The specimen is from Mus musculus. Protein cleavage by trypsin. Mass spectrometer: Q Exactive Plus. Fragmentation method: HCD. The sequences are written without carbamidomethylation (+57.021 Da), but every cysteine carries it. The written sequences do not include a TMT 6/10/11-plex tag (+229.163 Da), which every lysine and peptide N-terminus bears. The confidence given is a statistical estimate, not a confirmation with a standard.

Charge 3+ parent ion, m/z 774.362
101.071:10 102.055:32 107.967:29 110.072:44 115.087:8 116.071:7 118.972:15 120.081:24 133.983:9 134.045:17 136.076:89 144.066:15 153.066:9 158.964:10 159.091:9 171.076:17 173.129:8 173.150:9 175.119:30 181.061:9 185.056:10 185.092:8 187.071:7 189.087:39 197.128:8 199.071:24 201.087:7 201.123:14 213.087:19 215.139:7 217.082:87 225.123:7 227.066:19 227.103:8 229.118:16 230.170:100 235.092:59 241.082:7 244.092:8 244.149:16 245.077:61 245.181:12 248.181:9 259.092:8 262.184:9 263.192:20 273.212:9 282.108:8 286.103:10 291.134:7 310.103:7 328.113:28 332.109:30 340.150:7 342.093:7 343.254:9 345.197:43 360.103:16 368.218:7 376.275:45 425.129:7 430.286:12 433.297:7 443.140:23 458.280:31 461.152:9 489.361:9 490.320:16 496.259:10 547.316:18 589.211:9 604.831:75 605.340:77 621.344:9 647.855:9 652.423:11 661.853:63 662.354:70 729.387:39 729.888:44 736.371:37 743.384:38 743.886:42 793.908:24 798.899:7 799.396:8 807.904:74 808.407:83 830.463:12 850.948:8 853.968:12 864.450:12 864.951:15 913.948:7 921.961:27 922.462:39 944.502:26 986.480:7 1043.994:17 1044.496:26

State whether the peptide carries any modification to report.
The answer is no.

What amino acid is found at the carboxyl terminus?
Aspartate, D.

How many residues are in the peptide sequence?
The peptide has 15 residues.

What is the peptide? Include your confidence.
DIYDKDNYELDEDTD
Confidence: 0.99

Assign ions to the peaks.
134.045 [y1] | 235.092 [y2] | 345.197 [b1] | 458.280 [b2] | 621.344 [b3] | 736.371 [b4] | 547.316 [b5^2+] | 604.831 [b6^2+] | 661.853 [b7^2+] | 743.384 [b8^2+] | 807.904 [b9^2+] | 864.450 [b10^2+] | 921.961 [b11^2+] | 986.480 [b12^2+] | 1043.994 [b13^2+] | 217.082 [y2-H2O] | 332.109 [y3-H2O] | 461.152 [y4-H2O] | 798.899 [b9-H2O^2+] | 799.396 [b9-NH3^2+] | 430.286 [a2] | 342.093 [int. DED-H2O] | 360.103 [int. DED] | 102.055 [E immonium] | 136.076 [Y immonium] | 230.170 [intact tag] | 662.354 [b7^2+ isotope] | 743.886 [b8^2+ isotope] | 808.407 [b9^2+ isotope] | 864.951 [b10^2+ isotope] | 922.462 [b11^2+ isotope] | 1044.496 [b13^2+ isotope]

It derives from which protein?
Zinc finger MYM-type protein 2 (Zmym2, Q9CU65), residues 1362 to 1376.

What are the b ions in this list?
b1, b2, b3, b4, b5, b6, b7, b8, b9, b10, b11, b12 and b13.

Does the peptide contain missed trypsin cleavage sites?
1 missed: after K5.

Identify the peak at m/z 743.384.
Ion b8^2+ is the peak at m/z 743.384: the first 8 residues (DIYDKDNY), charge 2+.